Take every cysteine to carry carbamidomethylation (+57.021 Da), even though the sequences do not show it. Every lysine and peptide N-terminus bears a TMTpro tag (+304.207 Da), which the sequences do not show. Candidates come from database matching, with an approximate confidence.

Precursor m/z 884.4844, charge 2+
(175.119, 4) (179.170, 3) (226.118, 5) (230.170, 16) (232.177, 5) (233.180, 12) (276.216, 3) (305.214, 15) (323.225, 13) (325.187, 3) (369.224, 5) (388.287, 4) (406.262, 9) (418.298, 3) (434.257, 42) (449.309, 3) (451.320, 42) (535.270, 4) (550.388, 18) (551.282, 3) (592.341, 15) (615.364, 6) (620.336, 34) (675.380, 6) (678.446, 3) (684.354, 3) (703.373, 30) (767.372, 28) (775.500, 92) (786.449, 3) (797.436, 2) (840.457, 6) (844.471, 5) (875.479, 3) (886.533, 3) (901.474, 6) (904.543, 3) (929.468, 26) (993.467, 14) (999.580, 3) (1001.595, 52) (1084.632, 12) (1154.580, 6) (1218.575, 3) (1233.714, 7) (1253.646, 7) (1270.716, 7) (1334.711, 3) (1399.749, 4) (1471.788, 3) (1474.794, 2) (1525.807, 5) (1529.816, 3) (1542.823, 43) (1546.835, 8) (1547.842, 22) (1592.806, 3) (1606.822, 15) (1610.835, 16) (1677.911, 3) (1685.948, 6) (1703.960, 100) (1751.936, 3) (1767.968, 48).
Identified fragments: y(1) +K at 451.320, y(2) +V at 550.388, y(3) +Q at 678.446, y(4) +P at 775.500, y(5) +E at 904.543, y(6) +P at 1001.595, y(8) +WM[Oxidation] at 1334.711, b(1) +E at 434.257, b(2) +W at 620.336, b(3) +M[Oxidation] at 767.372, b(5) +PE at 993.467, b(7) +PQ at 1218.575, y(5)-H2O at 886.533, y(7)-CH4SO at 1084.632, y(8)-CH4SO at 1270.716, b(3)-CH4SO at 703.373, b(5)-CH4SO at 929.468, b(7)-CH4SO at 1154.580, b(8)-CH4SO at 1253.646, a(1) at 406.262, a(2) at 592.341, precursor-H2O²⁺ at 875.479, precursor at 1767.968, int PQ at 226.118, int PQV at 325.187, int PEPQV at 551.282, cleaved tag at 305.214
Likeliest peptide: EWM[Oxidation]PEPQVK
Confidence in the match: 0.99
PTMs: oxidation on M3; Molecular formula: C68[13C]14H128N14[15N]4O22S; Monoisotopic mass: 1766.9522 Da; Error: +1.1 ppm; Cleavages seen: 8 of 8; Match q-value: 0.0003; Stretches of unproven order: none

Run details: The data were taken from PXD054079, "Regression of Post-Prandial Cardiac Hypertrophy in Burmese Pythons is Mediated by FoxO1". The origin of the sample is Python bivittatus. Recorded for this sample: material: heart ventricle tissue; mixed: pooled feeding timepoints (TMT multiplex). Proteins were subjected to digestion with trypsin. Instrument: Q Exactive HF-X. These are deconvoluted peaks, so an ion of higher charge, the precursor included, can appear at its 1+ m/z.